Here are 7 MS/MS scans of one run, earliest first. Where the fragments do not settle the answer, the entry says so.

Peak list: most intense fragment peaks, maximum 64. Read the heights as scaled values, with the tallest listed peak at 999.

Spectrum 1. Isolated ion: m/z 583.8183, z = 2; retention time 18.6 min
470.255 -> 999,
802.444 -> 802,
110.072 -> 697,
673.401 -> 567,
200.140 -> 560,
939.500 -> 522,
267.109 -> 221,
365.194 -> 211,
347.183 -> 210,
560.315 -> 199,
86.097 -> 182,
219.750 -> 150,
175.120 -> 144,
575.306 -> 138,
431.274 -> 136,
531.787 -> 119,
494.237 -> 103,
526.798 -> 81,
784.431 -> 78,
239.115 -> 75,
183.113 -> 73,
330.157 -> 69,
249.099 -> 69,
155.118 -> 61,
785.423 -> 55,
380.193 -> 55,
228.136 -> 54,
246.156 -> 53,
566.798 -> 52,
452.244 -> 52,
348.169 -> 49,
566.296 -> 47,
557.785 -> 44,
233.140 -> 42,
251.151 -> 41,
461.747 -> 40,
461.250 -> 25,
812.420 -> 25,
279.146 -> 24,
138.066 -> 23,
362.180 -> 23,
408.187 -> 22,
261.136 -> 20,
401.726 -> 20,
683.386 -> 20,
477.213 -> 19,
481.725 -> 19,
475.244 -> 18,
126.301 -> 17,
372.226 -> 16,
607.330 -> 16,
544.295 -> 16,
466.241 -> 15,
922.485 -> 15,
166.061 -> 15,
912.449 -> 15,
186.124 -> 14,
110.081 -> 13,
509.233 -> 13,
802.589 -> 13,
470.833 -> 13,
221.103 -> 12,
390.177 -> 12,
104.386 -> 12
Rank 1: NIHEIEK[+57.0215]AR 75%
Ion assignments:
86.097,imm. L/I
110.072,imm. H
175.120,y1
200.140,a2
228.136,b2
239.115,internal HE-28
246.156,y2
249.099,internal HE-18
251.151,internal IH
267.109,internal HE
347.183,b3-18
348.169,b3-17
362.180,internal IHE-18
365.194,b3
380.193,internal IHE
401.726,y6(2+)
431.274,y3
452.244,b7-18(2+)
461.250,b7(2+)
461.747,y7-17(2+)
466.241,a4
470.255,y7(2+)
477.213,b4-17
494.237,b4
509.233,internal HEIE
526.798,y8(2+)
560.315,y4
575.306,precursor-17(2+)
673.401,y5
784.431,y6-18
785.423,y6-17
802.444,y6
922.485,y7-17
939.500,y7

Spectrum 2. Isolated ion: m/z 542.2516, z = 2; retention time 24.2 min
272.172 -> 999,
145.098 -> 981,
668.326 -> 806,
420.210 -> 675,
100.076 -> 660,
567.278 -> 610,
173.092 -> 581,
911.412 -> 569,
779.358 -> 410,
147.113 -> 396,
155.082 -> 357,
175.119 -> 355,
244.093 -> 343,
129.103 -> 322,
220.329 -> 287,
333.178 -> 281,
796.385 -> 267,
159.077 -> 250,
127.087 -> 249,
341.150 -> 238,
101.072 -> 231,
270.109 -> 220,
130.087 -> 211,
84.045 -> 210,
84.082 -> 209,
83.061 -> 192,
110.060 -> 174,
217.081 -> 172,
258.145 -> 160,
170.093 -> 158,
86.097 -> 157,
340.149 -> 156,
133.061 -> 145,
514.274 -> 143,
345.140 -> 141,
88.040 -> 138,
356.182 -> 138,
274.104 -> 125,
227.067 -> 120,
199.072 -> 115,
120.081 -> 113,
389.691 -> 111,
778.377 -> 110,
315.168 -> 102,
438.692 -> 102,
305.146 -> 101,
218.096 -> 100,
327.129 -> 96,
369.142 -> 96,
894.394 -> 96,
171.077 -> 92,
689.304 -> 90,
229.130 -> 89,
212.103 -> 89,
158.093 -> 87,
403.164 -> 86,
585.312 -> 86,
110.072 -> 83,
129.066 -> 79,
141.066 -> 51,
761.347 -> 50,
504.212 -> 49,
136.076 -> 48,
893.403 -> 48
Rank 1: ATDQTFSE[+57.0215]K 90%
Calculated mass: 1082.4880 Da | Mass error: +0.6 ppm | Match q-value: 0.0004
Ion assignments:
84.045,imm. Q-17
84.082,imm. K-17
88.040,imm. D
101.072,imm. Q
120.081,imm. F
129.103,y1-18
130.087,y1-17
145.098,a2
147.113,y1
155.082,b2-18
173.092,b2
199.072,internal TD-18
217.081,internal TD
244.093,internal DQ
270.109,b3-18
274.104,internal SE[+57.0215]
315.168,y2-18
327.129,internal TDQ-18
333.178,y2
345.140,internal TDQ
389.691,y6-18(2+)
420.210,y3
567.278,y4
668.326,y5
778.377,y6-18
779.358,y6-17
796.385,y6
893.403,y7-18
894.394,y7-17
911.412,y7

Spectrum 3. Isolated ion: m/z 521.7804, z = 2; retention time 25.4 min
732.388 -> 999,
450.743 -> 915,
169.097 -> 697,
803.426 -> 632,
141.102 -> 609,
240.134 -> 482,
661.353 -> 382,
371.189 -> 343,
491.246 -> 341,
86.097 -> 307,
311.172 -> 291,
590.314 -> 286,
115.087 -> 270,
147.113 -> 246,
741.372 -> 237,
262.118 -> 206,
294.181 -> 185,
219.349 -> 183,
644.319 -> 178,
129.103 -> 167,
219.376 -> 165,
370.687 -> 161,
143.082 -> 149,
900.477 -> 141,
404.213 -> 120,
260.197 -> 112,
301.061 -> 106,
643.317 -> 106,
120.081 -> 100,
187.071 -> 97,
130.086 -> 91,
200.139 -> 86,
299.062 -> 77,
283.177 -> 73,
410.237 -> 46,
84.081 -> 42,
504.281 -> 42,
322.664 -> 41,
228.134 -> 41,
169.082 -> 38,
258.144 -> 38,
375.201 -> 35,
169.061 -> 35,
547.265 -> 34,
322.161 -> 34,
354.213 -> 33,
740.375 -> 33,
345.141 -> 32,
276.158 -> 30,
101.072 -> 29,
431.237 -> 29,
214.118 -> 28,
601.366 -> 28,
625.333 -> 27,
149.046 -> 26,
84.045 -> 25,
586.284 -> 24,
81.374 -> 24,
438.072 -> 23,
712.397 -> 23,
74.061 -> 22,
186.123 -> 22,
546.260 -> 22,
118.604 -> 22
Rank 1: AAPAAAVSGAEK 99%
Calculated mass: 1041.5455 Da | Mass error: +0.7 ppm | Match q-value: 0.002 | From protein: GM03767p (mRpL12, Q9VSR5) | Protein positions: 24-35 | Organism: Drosophila melanogaster
Ion assignments:
84.045,imm. E-18
84.081,imm. K-17
115.087,a2
129.103,y1-18
130.086,y1-17
141.102,internal AP-28
143.082,b2
147.113,y1
169.097,internal AP
214.118,internal AAA
240.134,b3
258.144,y2-18
276.158,y2
283.177,a4
311.172,b4
322.664,y7-17(2+)
345.141,internal SGAE
404.213,y4
410.237,internal PAAAV
450.743,y10(2+)
491.246,y5
590.314,y6
644.319,y7-17
661.353,y7
732.388,y8
803.426,y9
900.477,y10

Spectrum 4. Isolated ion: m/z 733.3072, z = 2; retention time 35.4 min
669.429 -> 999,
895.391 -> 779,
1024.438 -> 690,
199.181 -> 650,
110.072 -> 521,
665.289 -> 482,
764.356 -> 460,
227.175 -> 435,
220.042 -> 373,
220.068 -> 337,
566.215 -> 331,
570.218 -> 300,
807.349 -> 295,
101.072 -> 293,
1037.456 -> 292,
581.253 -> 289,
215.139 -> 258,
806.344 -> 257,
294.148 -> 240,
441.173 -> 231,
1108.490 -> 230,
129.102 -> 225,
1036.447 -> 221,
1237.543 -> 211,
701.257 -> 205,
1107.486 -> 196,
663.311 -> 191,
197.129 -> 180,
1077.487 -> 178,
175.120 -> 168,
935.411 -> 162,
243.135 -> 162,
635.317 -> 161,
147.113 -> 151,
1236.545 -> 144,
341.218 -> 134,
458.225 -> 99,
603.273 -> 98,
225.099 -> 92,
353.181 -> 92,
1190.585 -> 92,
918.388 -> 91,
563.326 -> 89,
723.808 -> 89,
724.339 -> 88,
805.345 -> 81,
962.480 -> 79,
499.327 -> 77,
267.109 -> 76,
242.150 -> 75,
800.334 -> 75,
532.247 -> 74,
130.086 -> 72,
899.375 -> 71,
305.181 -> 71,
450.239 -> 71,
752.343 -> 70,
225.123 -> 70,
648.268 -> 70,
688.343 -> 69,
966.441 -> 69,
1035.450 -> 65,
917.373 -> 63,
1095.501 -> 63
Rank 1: DTSHEMVVAC[+57.0215]C[+57.0215]R isolated at M+1 99%
Calculated mass: 1463.5956 Da | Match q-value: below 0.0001 | From protein: Ryanodine receptor (RyR, Q24498) | Protein positions: 2308-2319 | Organism: Drosophila melanogaster
Ion assignments:
110.072,imm. H
175.120,y1
441.173,b4
566.215,y4
570.218,b5
581.253,y9(2+)
665.289,y5
701.257,b6
723.808,precursor-18(2+)
764.356,y6
800.334,b7
895.391,y7
1024.438,y8

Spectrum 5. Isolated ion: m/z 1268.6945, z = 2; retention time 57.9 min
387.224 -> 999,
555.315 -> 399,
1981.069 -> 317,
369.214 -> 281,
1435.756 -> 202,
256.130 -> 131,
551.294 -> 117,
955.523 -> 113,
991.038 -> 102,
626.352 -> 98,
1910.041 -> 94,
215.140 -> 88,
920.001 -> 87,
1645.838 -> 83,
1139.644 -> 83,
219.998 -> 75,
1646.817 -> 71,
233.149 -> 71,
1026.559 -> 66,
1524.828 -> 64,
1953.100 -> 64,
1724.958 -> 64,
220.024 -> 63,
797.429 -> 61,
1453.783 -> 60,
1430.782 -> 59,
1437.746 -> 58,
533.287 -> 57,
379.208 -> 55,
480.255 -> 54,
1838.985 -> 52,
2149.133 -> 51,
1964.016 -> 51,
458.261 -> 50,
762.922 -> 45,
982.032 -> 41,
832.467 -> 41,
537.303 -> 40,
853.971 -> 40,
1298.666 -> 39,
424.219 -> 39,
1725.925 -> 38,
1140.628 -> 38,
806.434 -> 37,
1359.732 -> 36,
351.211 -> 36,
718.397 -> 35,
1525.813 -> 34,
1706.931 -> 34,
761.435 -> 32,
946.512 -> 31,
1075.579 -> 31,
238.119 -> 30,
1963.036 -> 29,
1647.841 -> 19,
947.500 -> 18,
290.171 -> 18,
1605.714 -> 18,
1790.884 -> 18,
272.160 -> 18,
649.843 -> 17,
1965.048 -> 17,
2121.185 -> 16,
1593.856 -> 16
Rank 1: GAIHTAPLAGHIQSVASINAAPAPGTL isolated at M+1 99%
Calculated mass: 2534.3605 Da | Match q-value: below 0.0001 | From protein: Adult cuticle protein 1 (Acp1, Q26416) | Protein positions: 109-135 | Organism: Drosophila melanogaster
Ion assignments:
215.140,y2-18
233.149,y2
238.119,internal PGT-18
256.130,internal PGT
272.160,y3-18
290.171,y3
369.214,y4-18
379.208,b4
387.224,y4
424.219,internal PAPGT
458.261,y5
480.255,b5
533.287,b6-18
537.303,y6-18
551.294,b6
555.315,y6
626.352,y7
718.397,b15-18(2+)
761.435,b8
762.922,b16(2+)
797.429,b17-18(2+)
806.434,b17(2+)
832.467,b9
853.971,b18-18(2+)
920.001,b19(2+)
946.512,b20-18(2+)
955.523,b20(2+)
982.032,b21-18(2+)
991.038,b21(2+)
1026.559,b11
1139.644,b12
1453.783,b15
1524.828,b16
1593.856,b17-18
1706.931,b18-18
1724.958,b18
1838.985,b19
1910.041,b20
1963.036,b21-18
1964.016,b21-17
1981.069,b21
2149.133,b23

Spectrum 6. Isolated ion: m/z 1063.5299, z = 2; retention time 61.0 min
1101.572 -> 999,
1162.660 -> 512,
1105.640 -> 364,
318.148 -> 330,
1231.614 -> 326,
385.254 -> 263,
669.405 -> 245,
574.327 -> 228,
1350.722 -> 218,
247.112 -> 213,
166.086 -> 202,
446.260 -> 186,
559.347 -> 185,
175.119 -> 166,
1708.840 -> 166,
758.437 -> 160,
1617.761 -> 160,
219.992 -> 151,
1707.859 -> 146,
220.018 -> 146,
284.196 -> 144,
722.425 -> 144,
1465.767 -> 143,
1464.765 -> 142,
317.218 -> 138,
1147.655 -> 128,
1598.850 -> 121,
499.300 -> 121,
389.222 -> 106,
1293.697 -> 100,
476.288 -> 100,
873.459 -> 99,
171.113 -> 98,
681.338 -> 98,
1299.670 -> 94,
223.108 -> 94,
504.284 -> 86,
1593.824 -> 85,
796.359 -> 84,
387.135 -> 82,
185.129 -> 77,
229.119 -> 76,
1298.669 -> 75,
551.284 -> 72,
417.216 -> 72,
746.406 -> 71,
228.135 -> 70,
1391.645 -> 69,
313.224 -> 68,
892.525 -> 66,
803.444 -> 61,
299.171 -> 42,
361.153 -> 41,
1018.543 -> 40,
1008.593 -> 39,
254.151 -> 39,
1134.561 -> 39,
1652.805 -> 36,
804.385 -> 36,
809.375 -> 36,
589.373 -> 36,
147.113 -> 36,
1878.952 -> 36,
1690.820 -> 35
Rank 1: VM[+15.9949]AVN[+0.9840]ENGMGPPLEGLNPIR isolated at M+1 75%; or VM[+15.9949]AVNEN[+0.9840]GMGPPLEGLNPIR isolated at M+1 5%; or VM[+15.9949]AVNENGMGPPLEGLNPIR isolated at M+2 5%
Either deamidation, or the instrument picked a heavier isotope.
From protein: Bent, isoform F (bt, D1YSG0) | Protein positions: 7518-7537 | Organism: Drosophila melanogaster
Ion assignments under the best match:
175.119,y1
247.112,b2
254.151,b3-64
318.148,b3
385.254,y3
389.222,a4
417.216,b4
499.300,y4
669.405,y6
1008.593,y9
1105.640,y10
1162.660,y11
1293.697,y12
1350.722,y13
1464.765,y14
1465.767,y14 iso1
1593.824,y15
1690.820,y16-18
1708.840,y16
1878.952,y18

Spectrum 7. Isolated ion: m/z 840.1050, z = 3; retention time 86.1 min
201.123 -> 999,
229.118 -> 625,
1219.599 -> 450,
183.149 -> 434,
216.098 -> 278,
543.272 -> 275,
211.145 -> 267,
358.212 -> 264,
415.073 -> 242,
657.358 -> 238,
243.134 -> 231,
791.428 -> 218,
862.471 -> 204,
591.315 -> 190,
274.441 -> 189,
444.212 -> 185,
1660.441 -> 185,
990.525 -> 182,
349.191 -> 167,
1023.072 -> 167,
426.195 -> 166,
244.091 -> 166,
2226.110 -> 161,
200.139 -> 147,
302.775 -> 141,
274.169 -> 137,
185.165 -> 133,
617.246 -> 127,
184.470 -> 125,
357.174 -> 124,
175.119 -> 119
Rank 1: DLSQVPIFIADVNDQASLLEMAK isolated at M+1 90%
Calculated mass: 2516.2832 Da | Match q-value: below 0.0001 | From protein: AT14148p (Sccpdh1, Q9VN86) | Protein positions: 58-80 | Organism: Drosophila melanogaster
Ion assignments:
183.149,internal PI-28
200.139,y2-18
201.123,a2
211.145,internal PI
216.098,internal SQ
229.118,b2
243.134,internal LE
244.091,internal DQ
349.191,y3
358.212,internal PIF
426.195,b4-18
444.212,b4
543.272,b5
591.315,y5
657.358,internal PIFIAD
791.428,y7
862.471,y8
990.525,y9
1219.599,y11

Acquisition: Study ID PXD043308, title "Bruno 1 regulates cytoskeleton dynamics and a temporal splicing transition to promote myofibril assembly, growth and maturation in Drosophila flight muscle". Taxon: Drosophila melanogaster. Protease: trypsin. The spectra come from Q Exactive HF, and fragmentation was by HCD.